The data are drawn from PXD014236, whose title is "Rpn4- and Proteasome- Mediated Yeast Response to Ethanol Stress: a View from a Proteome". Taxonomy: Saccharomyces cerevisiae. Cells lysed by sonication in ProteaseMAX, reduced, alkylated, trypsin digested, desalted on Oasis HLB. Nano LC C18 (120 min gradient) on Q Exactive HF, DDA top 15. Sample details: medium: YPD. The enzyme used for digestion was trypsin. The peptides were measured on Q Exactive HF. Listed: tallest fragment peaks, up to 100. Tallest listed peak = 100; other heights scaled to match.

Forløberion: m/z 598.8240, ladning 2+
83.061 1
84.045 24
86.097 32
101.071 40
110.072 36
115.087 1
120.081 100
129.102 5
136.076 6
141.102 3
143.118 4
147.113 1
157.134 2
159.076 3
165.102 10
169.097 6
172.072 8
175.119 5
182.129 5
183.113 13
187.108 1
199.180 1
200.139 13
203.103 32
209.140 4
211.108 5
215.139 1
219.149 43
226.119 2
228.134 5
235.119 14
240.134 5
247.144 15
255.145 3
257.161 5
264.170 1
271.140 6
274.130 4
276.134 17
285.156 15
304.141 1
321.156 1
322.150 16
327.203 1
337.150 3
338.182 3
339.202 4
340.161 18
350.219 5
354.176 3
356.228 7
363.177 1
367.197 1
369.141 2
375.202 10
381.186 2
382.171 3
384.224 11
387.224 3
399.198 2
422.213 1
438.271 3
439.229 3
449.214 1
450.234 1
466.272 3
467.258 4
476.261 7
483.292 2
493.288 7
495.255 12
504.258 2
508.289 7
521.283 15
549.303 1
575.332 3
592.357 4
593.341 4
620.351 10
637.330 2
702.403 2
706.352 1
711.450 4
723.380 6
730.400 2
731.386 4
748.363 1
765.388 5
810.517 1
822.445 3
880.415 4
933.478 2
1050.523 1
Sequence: VFQVGNIVHPS
Confidence in the match: very strong, 99%
Could also be: none
Modified residues: none | Formula: C55H85N15O15 | Calculated monoisotopic mass: 1195.6350 Da | Backbone bonds with an ion: 6 of 10 | Measured neutral mass: 1195.633 Da | Specificity: one end was not made by the enzyme | Order taken from the database: V1-F2, G5-I7, P10-S11
Matched peaks:
- 84.045: immonium Q-NH3
- 86.097: immonium L/I
- 101.071: immonium Q
- 110.072: immonium H
- 120.081: immonium F
- 172.072: internal GN
- 200.139: internal QV-CO
- 203.103: y2
- 219.149: a2
- 228.134: internal QV
- 235.119: internal HP
- 247.144: b2
- 271.140: internal VGN
- 276.134: internal FQ
- 285.156: internal QVG
- 322.150: y3-H2O
- 327.203: internal NIV
- 340.161: y3
- 350.219: internal IVH
- 375.202: b3
- 384.224: internal VGNI
- 399.198: internal QVGN
- 439.229: y4
- 706.352: y7-NH3
- 723.380: y7
- 822.445: y8
- 933.478: y9-NH3